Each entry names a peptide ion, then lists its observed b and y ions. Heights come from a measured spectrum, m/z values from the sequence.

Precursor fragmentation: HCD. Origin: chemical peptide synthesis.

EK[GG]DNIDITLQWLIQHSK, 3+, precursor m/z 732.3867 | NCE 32
147.113 : 9 (y1)
234.145 : 15 (y2)
371.204 : 38 (y3)
372.188 : 11 (b2)
415.188 : 5 (b6 2+)
456.259 : 7 (y7 2+)
487.215 : 5 (b3)
499.262 : 35 (y4)
520.288 : 7 (y8 2+)
576.830 : 7 (y9 2+)
612.346 : 62 (y5)
627.354 : 6 (y10 2+)
714.342 : 14 (b5)
725.430 : 61 (y6)
741.409 : 6 (y12 2+)
829.369 : 31 (b6)
911.510 : 100 (y7)
912.978 : 6 (b14 2+)
942.453 : 17 (b7)
1039.568 : 44 (y8)
1043.500 : 18 (b8)
1152.652 : 19 (y9)
1156.584 : 9 (b9)
1253.700 : 21 (y10)
1284.643 : 8 (b10)
1481.811 : 5 (y12)

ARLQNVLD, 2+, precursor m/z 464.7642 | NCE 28
134.045 : 7 (y1)
228.146 : 2 (b2)
247.129 : 23 (y2)
292.169 : 16 (b5 2+)
341.230 : 1 (b3)
341.703 : 17 (b6 2+)
398.245 : 2 (b7 2+)
469.288 : 9 (b4)
583.331 : 66 (b5)
682.399 : 100 (b6)
795.484 : 11 (b7)

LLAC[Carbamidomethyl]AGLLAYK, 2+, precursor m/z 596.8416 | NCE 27
147.113 : 8 (y1)
227.175 : 39 (b2)
298.213 : 7 (b3)
310.176 : 6 (y2)
381.213 : 8 (y3)
448.239 : 7 (y8 2+)
458.243 : 2 (b4)
483.758 : 12 (y9 2+)
494.297 : 5 (y4)
529.280 : 2 (b5)
540.299 : 7 (y10 2+)
586.302 : 4 (b6)
607.381 : 2 (y5)
664.403 : 19 (y6)
699.386 : 2 (b7)
735.440 : 25 (y7)
812.470 : 1 (b8)
883.507 : 1 (b9)
895.471 : 32 (y8)
966.508 : 100 (y9)
1046.570 : 1 (b10)
1079.592 : 10 (y10)

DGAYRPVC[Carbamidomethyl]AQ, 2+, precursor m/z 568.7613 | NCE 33
147.076 : 100 (y1)
173.056 : 42 (b2)
218.114 : 50 (y2)
244.093 : 27 (b3)
330.659 : 2 (b6 2+)
378.144 : 15 (y3)
380.193 : 2 (b7 2+)
407.156 : 2 (b4)
460.208 : 10 (b8 2+)
495.727 : 3 (b9 2+)
563.257 : 19 (b5)
574.265 : 7 (y5)
660.310 : 1 (b6)
730.366 : 11 (y6)
759.378 : 19 (b7)
893.430 : 15 (y7)
919.409 : 15 (b8)
964.467 : 3 (y8)
990.446 : 14 (b9)

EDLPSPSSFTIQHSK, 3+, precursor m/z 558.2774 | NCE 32
147.113 : 7 (y1)
234.145 : 9 (y2)
245.077 : 42 (b2)
357.201 : 2 (y6 2+)
358.161 : 3 (b3)
371.204 : 13 (y3)
430.735 : 3 (y7 2+)
499.262 : 11 (y4)
517.767 : 6 (y9 2+)
566.293 : 100 (y10 2+)
609.809 : 28 (y11 2+)
612.346 : 14 (y5)
658.336 : 35 (y12 2+)
713.394 : 21 (y6)
860.462 : 12 (y7)
947.495 : 18 (y8)
1034.526 : 17 (y9)
1131.579 : 24 (y10)
1218.611 : 7 (y11)

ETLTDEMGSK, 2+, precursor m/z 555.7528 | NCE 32
147.113 : 8 (y1)
231.098 : 12 (b2)
234.145 : 10 (y2)
291.166 : 30 (y3)
384.166 : 3 (y7 2+)
422.207 : 25 (y4)
551.249 : 27 (y5)
666.276 : 61 (y6)
767.324 : 100 (y7)
880.408 : 39 (y8)
981.456 : 3 (y9)

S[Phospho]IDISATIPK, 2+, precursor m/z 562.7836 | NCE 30
147.113 : 15 (y1)
244.166 : 95 (y2)
281.090 : 6 (b2)
357.250 : 7 (y3)
365.229 : 3 (y7 2+)
396.117 : 9 (b3)
458.297 : 8 (y4)
529.334 : 17 (y5)
616.366 : 100 (y6)
729.451 : 50 (y7)
844.477 : 86 (y8)
957.562 : 4 (y9)

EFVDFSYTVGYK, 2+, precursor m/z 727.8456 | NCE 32
147.113 : 16 (y1)
277.118 : 83 (b2)
310.176 : 16 (y2)
367.198 : 72 (y3)
376.187 : 4 (b3)
466.266 : 41 (y4)
491.214 : 4 (b4)
567.314 : 41 (y5)
730.377 : 38 (y6)
817.409 : 81 (y7)
964.477 : 58 (y8)
1079.504 : 100 (y9)
1178.573 : 43 (y10)
1325.641 : 2 (y11)